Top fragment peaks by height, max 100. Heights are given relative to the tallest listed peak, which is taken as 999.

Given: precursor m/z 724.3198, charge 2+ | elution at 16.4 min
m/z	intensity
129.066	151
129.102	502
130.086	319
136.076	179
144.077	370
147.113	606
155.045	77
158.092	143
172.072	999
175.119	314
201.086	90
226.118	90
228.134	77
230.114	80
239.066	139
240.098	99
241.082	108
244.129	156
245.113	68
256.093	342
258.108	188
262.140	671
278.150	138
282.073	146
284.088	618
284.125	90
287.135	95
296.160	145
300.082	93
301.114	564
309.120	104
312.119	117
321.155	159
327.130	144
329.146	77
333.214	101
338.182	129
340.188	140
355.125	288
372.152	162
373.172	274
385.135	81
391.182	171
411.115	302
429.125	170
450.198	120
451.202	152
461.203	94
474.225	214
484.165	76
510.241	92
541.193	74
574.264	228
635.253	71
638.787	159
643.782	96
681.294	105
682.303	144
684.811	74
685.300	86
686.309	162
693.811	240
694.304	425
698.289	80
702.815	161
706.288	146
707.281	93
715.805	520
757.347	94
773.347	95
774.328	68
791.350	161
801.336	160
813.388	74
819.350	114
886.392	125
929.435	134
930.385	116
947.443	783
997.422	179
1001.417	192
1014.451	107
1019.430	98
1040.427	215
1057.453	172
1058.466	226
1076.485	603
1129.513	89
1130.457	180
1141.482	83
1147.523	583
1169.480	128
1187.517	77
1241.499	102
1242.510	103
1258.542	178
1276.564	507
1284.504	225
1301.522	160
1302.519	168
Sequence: [+43.0058]-QEAEGVREDEDK [0.99]
Modified residues: carbamylation on the N-terminus | Formula: C56H90N18O27 | Error: +1.9 ppm | Intensity explained: 59% | Backbone bonds with an ion: 9 of 11 | Species: Homo sapiens
Explained peaks: {"y1+": 147.113, "y2+": 262.140, "y3+": 391.182, "y5+": 635.253, "y6+": 791.350, "y8+": 947.443, "y8++": 474.225, "y9+": 1076.485, "y10+": 1147.523, "y10++": 574.264, "y11+": 1276.564, "y11++": 638.787, "b1+": 172.072, "b2+": 301.114, "b3+": 372.152, "b7+": 813.388, "b9+": 1057.453, "b11+": 1301.522, "y1-H2O+": 129.102, "y1-NH3+": 130.086, "y2-H2O+": 244.129, "y2-NH3+": 245.113, "y3-H2O+": 373.172, "y6-H2O+": 773.347, "y6-NH3+": 774.328, "y8-H2O+": 929.435, "y9-H2O+": 1058.466, "y10-H2O+": 1129.513, "b2-NH3+": 284.088, "b3-NH3+": 355.125, "b4-NH3+": 484.165, "b5-NH3+": 541.193, "b9-NH3+": 1040.427, "b10-NH3+": 1169.480, "b11-NH3+": 1284.504, "a1+": 144.077, "precursor-NH3++": 715.805, "int. EA": 201.086, "int. AEG-H2O": 240.098, "int. AEG": 258.108, "b11+ 13C": 1302.519}

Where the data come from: The specimen is from Homo sapiens. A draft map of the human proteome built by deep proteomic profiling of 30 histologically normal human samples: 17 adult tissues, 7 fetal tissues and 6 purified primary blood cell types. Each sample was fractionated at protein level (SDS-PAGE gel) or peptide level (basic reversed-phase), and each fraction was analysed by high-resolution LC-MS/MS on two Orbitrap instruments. Sample conditions: clinical group: histologically normal; time: adult; material: CD4+ T cells; extract: basic reversed-phase peptide fractionation; method: basic reversed-phase fractionation, LTQ Orbitrap Elite; fraction: 17. Digestion: trypsin. Fragmented by HCD.